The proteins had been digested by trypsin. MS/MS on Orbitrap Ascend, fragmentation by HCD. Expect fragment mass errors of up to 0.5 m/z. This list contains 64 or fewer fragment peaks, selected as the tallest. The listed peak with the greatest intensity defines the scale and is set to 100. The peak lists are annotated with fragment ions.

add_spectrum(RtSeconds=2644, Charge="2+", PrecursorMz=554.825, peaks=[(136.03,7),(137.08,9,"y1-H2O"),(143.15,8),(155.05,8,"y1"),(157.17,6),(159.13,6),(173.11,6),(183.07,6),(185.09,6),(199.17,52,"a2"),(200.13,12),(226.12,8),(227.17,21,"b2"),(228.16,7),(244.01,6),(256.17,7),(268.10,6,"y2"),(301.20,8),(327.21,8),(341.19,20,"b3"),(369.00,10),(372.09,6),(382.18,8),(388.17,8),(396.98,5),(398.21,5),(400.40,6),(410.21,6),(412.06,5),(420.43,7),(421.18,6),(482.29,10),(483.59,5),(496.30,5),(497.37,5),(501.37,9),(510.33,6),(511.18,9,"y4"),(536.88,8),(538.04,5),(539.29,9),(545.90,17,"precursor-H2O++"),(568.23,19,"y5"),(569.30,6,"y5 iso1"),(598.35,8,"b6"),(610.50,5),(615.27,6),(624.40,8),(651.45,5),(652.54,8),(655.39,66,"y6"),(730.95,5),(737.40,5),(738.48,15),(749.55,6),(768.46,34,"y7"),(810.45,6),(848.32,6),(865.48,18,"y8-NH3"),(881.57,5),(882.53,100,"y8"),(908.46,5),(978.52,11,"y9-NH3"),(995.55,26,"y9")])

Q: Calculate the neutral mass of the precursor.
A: 1107.635 Da. Working: subtract the proton mass 1.00728 from the m/z, then multiply by 2.

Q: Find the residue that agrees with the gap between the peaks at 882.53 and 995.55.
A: Delta = 113.02; match: leucine or isoleucine (L/I) (residue mass 113.08).

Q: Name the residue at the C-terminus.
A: Lysine, K.

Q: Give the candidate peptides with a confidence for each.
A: ILNLSGNELK(+8) (confidence 0.99)

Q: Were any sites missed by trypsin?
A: No, none.

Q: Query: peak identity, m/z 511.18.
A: Peak m/z 511.18 -> y4: the last 4 residues (NELK), charge 1+.

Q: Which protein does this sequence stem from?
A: Nuclear RNA export factor 1 (NXF1, Q9UBU9), residues 295 to 304.

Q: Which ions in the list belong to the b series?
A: b2, b3 and b6.